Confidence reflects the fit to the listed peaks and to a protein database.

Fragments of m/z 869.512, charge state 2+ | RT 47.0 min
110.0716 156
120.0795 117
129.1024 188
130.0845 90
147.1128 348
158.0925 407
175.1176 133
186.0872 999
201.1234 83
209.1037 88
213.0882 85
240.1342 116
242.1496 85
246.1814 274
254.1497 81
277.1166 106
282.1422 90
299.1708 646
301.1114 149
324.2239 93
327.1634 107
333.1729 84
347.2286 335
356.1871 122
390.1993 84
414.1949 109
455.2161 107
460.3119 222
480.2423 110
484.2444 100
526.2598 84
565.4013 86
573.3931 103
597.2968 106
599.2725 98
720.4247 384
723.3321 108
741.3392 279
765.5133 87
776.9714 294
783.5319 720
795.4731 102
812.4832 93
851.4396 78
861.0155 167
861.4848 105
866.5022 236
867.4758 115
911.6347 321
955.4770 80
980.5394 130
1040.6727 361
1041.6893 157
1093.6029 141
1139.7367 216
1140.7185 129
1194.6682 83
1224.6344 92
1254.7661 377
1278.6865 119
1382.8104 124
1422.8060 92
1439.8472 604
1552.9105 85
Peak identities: {"y_1": 147.1128, "y_2": 246.1814, "y_3": 347.2286, "y_4": 460.3119, "y_5": 573.3931, "y_7": 783.5319, "y_8": 911.6347, "y_9": 1040.6727, "y_10": 1139.7367, "y_11": 1254.7661, "y_12": 1382.8104, "y_13": 1439.8472, "y_13++": 720.4247, "y_14": 1552.9105, "y_14++": 776.9714, "y_15++": 812.4832, "b_2": 186.0872, "b_3": 299.1708, "b_4": 356.1871, "b_5": 484.2444, "b_6": 599.2725, "b_9": 955.4770, "b_12": 1278.6865, "y_1-H2O": 129.1024, "y_1-NH3": 130.0845, "y_7-H2O": 765.5133, "y_13-NH3": 1422.8060, "b_3-NH3": 282.1422, "a_2": 158.0925, "internal TV": 201.1234, "internal ALG": 242.1496, "internal GQD": 301.1114, "internal LGQD": 414.1949}
Call: NALGQDVEKPLILTVK 0.99
Elemental formula: C78H136N20O24
Monoisotopic mass: 1737.0036 Da
Intensity explained: 70%
Cleavages seen: 14 of 15
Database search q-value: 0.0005
Protein match: Desmoglein 3 (DSG3, E1BM91)
Location: 130-145
Taxon: Bos taurus
Precursor neutral mass: 1737.009 Da
Order not fixed by the main ion series: P10-L11

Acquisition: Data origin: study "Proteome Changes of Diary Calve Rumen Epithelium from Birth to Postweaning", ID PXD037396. The biological material was derived from Bos taurus. The sample: strain: Holstein; material: rumen epithelium. The proteins had been digested by trypsin. Note that the data were acquired on Q Exactive HF with HCD fragmentation.